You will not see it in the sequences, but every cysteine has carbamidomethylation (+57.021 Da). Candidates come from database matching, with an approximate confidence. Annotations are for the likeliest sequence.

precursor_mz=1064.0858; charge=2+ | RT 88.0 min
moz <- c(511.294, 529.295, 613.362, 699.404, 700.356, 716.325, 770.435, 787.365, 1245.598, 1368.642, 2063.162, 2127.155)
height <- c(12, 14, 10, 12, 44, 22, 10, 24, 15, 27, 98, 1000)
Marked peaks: b6-H2O+ at 511.294; b6+ at 529.295; y5+ at 613.362; b8+ at 699.404; b9+ at 770.435; p+ at 2127.155
Peptide call: STVVAALGALHALYM(+15.99)PLEVR
Confidence in the match: 0.60
Alternatives: none of these (prob. 0.40)

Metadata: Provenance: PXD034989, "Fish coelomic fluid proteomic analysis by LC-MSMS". Enzyme: trypsin. The measurements were made on timsTOF Pro.